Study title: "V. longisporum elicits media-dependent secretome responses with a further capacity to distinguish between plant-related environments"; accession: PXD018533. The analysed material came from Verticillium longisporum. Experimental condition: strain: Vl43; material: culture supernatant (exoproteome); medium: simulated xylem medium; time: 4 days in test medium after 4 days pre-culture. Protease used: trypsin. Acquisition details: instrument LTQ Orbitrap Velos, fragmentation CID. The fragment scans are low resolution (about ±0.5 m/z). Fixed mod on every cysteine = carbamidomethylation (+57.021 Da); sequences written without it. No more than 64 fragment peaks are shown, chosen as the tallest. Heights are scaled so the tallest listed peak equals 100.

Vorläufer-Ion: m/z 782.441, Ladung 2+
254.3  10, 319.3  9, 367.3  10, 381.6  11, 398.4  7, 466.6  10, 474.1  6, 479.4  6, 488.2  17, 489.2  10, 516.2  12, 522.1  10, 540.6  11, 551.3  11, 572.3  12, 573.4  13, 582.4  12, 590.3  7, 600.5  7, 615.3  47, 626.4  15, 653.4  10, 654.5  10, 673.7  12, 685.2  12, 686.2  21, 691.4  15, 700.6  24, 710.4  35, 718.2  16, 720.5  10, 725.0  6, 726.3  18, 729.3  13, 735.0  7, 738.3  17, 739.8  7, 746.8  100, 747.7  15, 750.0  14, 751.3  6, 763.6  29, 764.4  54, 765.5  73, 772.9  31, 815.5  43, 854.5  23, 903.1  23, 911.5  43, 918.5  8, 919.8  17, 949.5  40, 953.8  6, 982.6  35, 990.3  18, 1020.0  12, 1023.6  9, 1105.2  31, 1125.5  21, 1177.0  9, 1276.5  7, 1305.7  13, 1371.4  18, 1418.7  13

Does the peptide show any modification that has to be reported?
Yes, modified as follows: methylation on E5.

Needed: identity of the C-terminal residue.
R, arginine.

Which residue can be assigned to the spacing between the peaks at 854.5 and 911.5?
Observed 57.0, residue mass 57.0, matched to glycine (G).

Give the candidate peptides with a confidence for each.
ILLVE[Methyl]AGPAAPDDLR
Confidence: fairly confident, 90%

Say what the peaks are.
y5 615.3; y9 911.5; b10 949.5; y10 982.6; b7 710.4; precursor-H2O++ 772.9; y8 854.5; y11 1125.5; y6 686.2; b5 582.4; b6 653.4; b13 1276.5

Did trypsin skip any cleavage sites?
No, none.

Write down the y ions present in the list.
y5, y6, y8, y9, y10 and y11.

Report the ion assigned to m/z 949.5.
Peak m/z 949.5 -> b10: the first 10 residues (ILLVEAGPAA), charge 1+.